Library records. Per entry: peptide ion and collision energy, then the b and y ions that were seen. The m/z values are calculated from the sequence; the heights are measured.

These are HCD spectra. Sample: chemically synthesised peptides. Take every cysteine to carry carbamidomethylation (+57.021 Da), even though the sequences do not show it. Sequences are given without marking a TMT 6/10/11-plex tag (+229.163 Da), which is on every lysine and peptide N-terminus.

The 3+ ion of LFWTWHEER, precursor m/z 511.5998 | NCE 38
m/z: 175.119, y: 43, ion: y1; m/z: 285.635, y: 79, ion: y4^2; m/z: 304.162, y: 55, ion: y2
m/z: 343.254, y: 58, ion: b1; m/z: 378.675, y: 10, ion: y5^2; m/z: 429.199, y: 3, ion: y6^2
m/z: 433.204, y: 58, ion: y3; m/z: 490.323, y: 90, ion: b2; m/z: 522.238, y: 1, ion: y7^2
m/z: 550.798, y: 1, ion: b6^2; m/z: 570.263, y: 100, ion: y4; m/z: 595.773, y: 1, ion: y8^2
m/z: 615.319, y: 1, ion: b7^2; m/z: 676.402, y: 37, ion: b3; m/z: 756.342, y: 38, ion: y5
m/z: 777.450, y: 34, ion: b4; m/z: 857.390, y: 15, ion: y6; m/z: 963.529, y: 3, ion: b5
m/z: 1043.469, y: 2, ion: y7; m/z: 1190.538, y: 1, ion: y8

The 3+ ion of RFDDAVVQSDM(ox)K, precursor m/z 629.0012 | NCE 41
m/z: 193.639, y: 1, ion: b1^2; m/z: 324.687, y: 28, ion: b3^2; m/z: 376.276, y: 21, ion: y1
m/z: 382.200, y: 100, ion: b4^2; m/z: 386.271, y: 3, ion: b1; m/z: 417.719, y: 48, ion: b5^2
m/z: 467.253, y: 41, ion: b6^2; m/z: 516.787, y: 17, ion: b7^2; m/z: 523.311, y: 8, ion: y2
m/z: 580.817, y: 9, ion: b8^2; m/z: 624.333, y: 2, ion: b9^2; m/z: 638.338, y: 4, ion: y3
m/z: 648.367, y: 9, ion: b3; m/z: 681.846, y: 5, ion: b10^2; m/z: 725.370, y: 9, ion: y4
m/z: 763.394, y: 35, ion: b4; m/z: 834.431, y: 31, ion: b5; m/z: 853.429, y: 5, ion: y5
m/z: 933.499, y: 28, ion: b6; m/z: 1032.568, y: 10, ion: b7

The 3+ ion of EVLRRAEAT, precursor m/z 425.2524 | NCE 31
m/z: 120.066, y: 83, ion: y1; m/z: 191.103, y: 17, ion: y2; m/z: 359.213, y: 52, ion: b1
m/z: 364.237, y: 13, ion: b4^2; m/z: 442.287, y: 9, ion: b5^2; m/z: 458.281, y: 100, ion: b2
m/z: 477.806, y: 4, ion: b6^2; m/z: 542.327, y: 30, ion: b7^2; m/z: 547.283, y: 9, ion: y5
m/z: 571.365, y: 13, ion: b3; m/z: 577.846, y: 9, ion: b8^2

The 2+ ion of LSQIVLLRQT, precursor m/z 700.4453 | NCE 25
m/z: 248.124, y: 10, ion: y2; m/z: 343.254, y: 62, ion: b1; m/z: 404.225, y: 16, ion: y3
m/z: 430.286, y: 16, ion: b2; m/z: 517.309, y: 4, ion: y4; m/z: 558.345, y: 13, ion: b3
m/z: 576.887, y: 100, ion: b8^2; m/z: 630.393, y: 11, ion: y5; m/z: 640.916, y: 60, ion: b9^2
m/z: 671.429, y: 16, ion: b4; m/z: 729.462, y: 9, ion: y6; m/z: 770.497, y: 14, ion: b5
m/z: 883.581, y: 11, ion: b6; m/z: 996.665, y: 8, ion: b7; m/z: 1057.636, y: 16, ion: y9

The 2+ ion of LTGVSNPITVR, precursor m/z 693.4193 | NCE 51
m/z: 175.119, y: 94, ion: y1; m/z: 274.187, y: 17, ion: y2; m/z: 343.254, y: 55, ion: b1
m/z: 375.235, y: 10, ion: y3; m/z: 444.302, y: 35, ion: b2; m/z: 488.319, y: 2, ion: y4
m/z: 501.323, y: 100, ion: b3; m/z: 585.372, y: 14, ion: y5; m/z: 600.392, y: 55, ion: b4
m/z: 687.424, y: 45, ion: b5; m/z: 699.415, y: 3, ion: y6; m/z: 786.447, y: 3, ion: y7
m/z: 801.467, y: 46, ion: b6; m/z: 898.520, y: 2, ion: b7; m/z: 942.537, y: 3, ion: y9
m/z: 1043.584, y: 2, ion: y10

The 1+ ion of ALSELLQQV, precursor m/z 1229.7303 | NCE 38
m/z: 301.207, y: 38, ion: b1; m/z: 414.291, y: 29, ion: b2; m/z: 501.323, y: 24, ion: b3
m/z: 630.366, y: 100, ion: b4; m/z: 743.450, y: 58, ion: b5; m/z: 856.534, y: 24, ion: b6
m/z: 984.593, y: 10, ion: b7; m/z: 1112.651, y: 1, ion: b8

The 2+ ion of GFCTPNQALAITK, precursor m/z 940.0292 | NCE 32
m/z: 287.192, y: 23, ion: b1; m/z: 376.276, y: 66, ion: y1; m/z: 434.260, y: 32, ion: b2
m/z: 477.323, y: 100, ion: y2; m/z: 590.407, y: 53, ion: y3; m/z: 592.864, y: 3, ion: y9^2
m/z: 594.291, y: 54, ion: b3; m/z: 661.445, y: 61, ion: y4; m/z: 695.338, y: 92, ion: b4
m/z: 774.529, y: 36, ion: y5; m/z: 845.566, y: 27, ion: y6; m/z: 906.434, y: 16, ion: b6
m/z: 973.624, y: 10, ion: y7; m/z: 1034.493, y: 26, ion: b7; m/z: 1087.667, y: 5, ion: y8
m/z: 1105.530, y: 31, ion: b8; m/z: 1184.720, y: 56, ion: y9; m/z: 1218.614, y: 26, ion: b9
m/z: 1285.768, y: 10, ion: y10; m/z: 1289.651, y: 29, ion: b10; m/z: 1402.735, y: 19, ion: b11
m/z: 1445.798, y: 7, ion: y11; m/z: 1503.783, y: 6, ion: b12; m/z: 1592.867, y: 2, ion: y12

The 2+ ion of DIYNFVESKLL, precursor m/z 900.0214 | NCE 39
m/z: 345.197, y: 100, ion: b1; m/z: 458.281, y: 31, ion: b2; m/z: 602.444, y: 6, ion: y3
m/z: 621.345, y: 15, ion: b3; m/z: 689.476, y: 12, ion: y4; m/z: 735.387, y: 22, ion: b4
m/z: 777.932, y: 7, ion: b9^2; m/z: 818.518, y: 8, ion: y5; m/z: 834.474, y: 2, ion: b10^2
m/z: 882.456, y: 14, ion: b5; m/z: 917.587, y: 5, ion: y6; m/z: 981.524, y: 7, ion: b6
m/z: 1064.655, y: 4, ion: y7; m/z: 1110.567, y: 6, ion: b7; m/z: 1178.698, y: 3, ion: y8
m/z: 1197.599, y: 2, ion: b8; m/z: 1341.762, y: 3, ion: y9; m/z: 1454.846, y: 1, ion: y10